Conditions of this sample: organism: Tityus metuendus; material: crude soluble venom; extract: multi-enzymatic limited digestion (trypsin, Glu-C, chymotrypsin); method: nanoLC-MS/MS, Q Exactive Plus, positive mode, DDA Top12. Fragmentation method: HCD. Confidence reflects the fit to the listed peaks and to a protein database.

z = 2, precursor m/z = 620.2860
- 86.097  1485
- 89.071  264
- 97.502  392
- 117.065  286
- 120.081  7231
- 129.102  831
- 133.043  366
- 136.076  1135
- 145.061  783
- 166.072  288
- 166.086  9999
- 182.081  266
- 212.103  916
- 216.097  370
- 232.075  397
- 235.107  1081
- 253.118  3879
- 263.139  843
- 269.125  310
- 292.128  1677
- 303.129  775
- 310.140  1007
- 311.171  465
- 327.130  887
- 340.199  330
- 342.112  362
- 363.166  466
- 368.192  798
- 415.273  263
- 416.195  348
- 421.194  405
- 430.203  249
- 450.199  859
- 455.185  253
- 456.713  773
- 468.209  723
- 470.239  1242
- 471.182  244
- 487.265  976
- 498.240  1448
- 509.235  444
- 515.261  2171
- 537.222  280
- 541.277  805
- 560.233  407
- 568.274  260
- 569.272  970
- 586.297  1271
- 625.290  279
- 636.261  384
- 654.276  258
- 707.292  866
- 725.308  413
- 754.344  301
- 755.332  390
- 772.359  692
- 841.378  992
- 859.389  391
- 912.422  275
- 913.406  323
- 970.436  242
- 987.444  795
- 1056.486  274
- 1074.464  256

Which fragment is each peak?
166.086 y1 +F
253.118 y2 +S
310.140 y3 +G
468.209 y5 +SA
654.276 y7 +GE
725.308 y8 +A
416.195 b4
515.261 b5 +V
586.297 b6 +A
772.359 b8 +GE
859.389 b9 +S
987.444 b11 +AG
235.107 y2-H2O
292.128 y3-H2O
363.166 y4-H2O
450.199 y5-H2O
636.261 y7-H2O
707.292 y8-H2O
498.240 b5-NH3
569.272 b6-NH3
754.344 b8-H2O
755.332 b8-NH3
841.378 b9-H2O
912.422 b10-H2O
913.406 b10-NH3
970.436 b11-NH3
487.265 a5
117.065 internal-GS-CO
145.061 internal-GS
212.103 internal-PN
216.097 internal-SAG
269.125 internal-GPN
303.129 internal-SAGS
311.171 internal-PNV
368.192 internal-GPNV
568.274 internal-PNVAGE
120.081 immonium F

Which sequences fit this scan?
FGPNVAGESAGSF (0.99)

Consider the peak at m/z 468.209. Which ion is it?
The peak at m/z 468.209 comes from y5, that is, the last 5 residues (SAGSF), charge 1+.

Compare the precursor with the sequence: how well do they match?
By calculation the m/z is 620.2857, which means an error of +0.5 ppm.

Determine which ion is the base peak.
At m/z 166.086: y1, corresponding to the last residue (F), charge 1+.